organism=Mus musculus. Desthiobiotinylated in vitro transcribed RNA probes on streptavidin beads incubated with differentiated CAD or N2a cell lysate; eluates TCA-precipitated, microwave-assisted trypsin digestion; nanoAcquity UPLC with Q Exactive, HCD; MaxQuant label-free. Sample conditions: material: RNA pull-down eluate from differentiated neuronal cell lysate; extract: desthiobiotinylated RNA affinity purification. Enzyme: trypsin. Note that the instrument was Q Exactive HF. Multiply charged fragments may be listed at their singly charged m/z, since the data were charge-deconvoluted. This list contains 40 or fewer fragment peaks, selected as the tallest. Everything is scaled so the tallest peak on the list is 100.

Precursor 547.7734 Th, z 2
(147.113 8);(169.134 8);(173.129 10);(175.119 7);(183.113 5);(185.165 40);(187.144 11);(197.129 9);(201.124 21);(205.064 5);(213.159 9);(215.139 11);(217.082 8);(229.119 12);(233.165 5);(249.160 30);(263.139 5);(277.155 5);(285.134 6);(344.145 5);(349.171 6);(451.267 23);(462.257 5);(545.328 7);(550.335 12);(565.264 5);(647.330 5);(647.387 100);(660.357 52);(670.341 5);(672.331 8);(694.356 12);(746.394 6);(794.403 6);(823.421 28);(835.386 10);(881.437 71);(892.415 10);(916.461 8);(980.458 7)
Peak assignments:
215.139	b2
187.144	a2
835.386	b8
892.415	b9
197.129	b2-H2O
670.341	b7-H2O
565.264	y6
Best hit: LTSEVTGM[Oxidation]GAL
Assignment confidence: good
Modifications: oxidation on M8
Error: -0.3 ppm
Share of listed intensity explained: 10%
Cleavages seen: 4 of 10
Organism: Mus musculus